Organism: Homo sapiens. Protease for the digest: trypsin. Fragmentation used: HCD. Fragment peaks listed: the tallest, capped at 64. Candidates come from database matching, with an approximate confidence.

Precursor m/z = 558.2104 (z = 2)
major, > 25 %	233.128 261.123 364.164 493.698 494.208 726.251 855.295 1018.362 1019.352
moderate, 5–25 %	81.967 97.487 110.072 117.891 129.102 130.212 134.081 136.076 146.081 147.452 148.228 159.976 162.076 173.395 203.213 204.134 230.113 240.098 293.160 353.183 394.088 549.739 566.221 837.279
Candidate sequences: {"PYEC(cam)SDC(cam)GK": "fairly high"}
Modifications: carbamidomethylation on C4 and carbamidomethylation on C7
Monoisotopic mass: 1114.4059 Da
Mass error: +0.3 ppm
Intensity explained: 62%
Bond coverage: 7 of 8
Precursor neutral mass: 1114.406 Da
Order not shown by the fragments: G8-K9
Fragment matches: 233.128 is a2, 855.295 is y7, 1018.362 is y8, 261.123 is b2, 364.164 is y3, 726.251 is y6, 566.221 is y5, 129.102 is y1-18, 837.279 is y7-18, 204.134 is y2, 240.098 is y4(2+), 136.076 is Imm-Y